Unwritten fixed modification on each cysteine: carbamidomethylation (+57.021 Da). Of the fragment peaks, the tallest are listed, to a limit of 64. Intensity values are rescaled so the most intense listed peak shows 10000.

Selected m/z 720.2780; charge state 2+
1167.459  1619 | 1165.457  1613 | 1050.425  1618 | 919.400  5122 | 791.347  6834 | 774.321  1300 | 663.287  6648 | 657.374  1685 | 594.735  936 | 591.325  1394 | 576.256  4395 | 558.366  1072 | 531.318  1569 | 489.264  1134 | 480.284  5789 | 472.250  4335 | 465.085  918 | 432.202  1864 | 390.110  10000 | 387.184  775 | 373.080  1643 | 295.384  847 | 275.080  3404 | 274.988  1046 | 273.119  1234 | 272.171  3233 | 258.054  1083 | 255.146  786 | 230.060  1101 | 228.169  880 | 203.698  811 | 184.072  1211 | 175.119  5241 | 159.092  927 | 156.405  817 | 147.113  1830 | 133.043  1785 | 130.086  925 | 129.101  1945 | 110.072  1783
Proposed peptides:
- CNDMQQSGSCPR, 0.99
Modified residues: only the fixed ones
Calculated monoisotopic mass: 1438.5388 Da
Matched intensity: 59%
Taxon: Homo sapiens
Labelled peaks: 133.043 = a1+, 175.119 = y1+, 255.146 = y2-NH3+, 258.054 = b2-NH3+, 272.171 = y2+, 273.119 = int. QSG, 275.080 = b2+, 373.080 = b3-NH3+, 390.110 = b3+, 432.202 = y3+, 576.256 = y5+, 663.287 = y6+, 774.321 = y7-NH3+, 791.347 = y7+, 919.400 = y8+

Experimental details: Source organism: Homo sapiens. Protease for the digest: trypsin. Tandem mass spectra were obtained by HCD.